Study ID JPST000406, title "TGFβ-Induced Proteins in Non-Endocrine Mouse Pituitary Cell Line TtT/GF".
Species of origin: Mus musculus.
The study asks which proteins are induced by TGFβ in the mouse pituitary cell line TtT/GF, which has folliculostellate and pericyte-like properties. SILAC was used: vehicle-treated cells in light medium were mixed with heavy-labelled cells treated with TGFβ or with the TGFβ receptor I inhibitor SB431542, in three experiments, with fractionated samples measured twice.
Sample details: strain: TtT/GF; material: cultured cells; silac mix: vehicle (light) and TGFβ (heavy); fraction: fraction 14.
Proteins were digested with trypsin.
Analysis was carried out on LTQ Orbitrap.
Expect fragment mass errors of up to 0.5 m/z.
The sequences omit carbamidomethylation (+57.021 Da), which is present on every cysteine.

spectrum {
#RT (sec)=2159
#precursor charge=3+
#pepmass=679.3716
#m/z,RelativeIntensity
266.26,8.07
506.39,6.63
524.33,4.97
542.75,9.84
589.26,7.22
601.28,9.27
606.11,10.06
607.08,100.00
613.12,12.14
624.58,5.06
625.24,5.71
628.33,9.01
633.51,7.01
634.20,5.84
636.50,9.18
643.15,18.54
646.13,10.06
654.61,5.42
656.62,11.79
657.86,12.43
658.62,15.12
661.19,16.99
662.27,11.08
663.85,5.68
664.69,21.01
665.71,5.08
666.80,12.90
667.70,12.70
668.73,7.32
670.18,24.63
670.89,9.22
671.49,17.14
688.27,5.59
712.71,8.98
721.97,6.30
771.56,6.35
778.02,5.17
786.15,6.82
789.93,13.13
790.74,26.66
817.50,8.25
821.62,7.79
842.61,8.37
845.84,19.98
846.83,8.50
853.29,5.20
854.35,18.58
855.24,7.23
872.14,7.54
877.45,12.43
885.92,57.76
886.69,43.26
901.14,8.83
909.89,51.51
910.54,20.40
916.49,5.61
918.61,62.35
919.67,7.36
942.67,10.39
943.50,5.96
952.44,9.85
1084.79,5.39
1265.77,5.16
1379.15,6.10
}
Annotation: 266.26: y2; 524.33: y4; 771.56: y6; 842.61: y7; 1084.79: y9; 542.75: y9 2+; 657.86: y11 2+; 721.97: y12 2+; 790.74: y13 2+; 854.35: y14 2+; 918.61: y15 2+; 853.29: b7; 952.44: b8; 1265.77: b11; 633.51: b11 2+; 821.62: b14 2+; 885.92: b15 2+; 942.67: b16 2+; 506.39: y4-H2O; 909.89: y15-H2O 2+ or y15-NH3 2+
Top candidate: TVQQHQMVNQALK(+6)EEIK(+6)
Estimated confidence: secure
Monoisotopic mass: 2035.0923 Da
Precursor mass error: +0.3 ppm
Intensity explained: 36%
From protein: BolA-like protein 3 (Bola3, Q8CEI1)
Position in protein: 80-96
Residues the ladder does not order: T1-V2, N9-Q10, L12-K13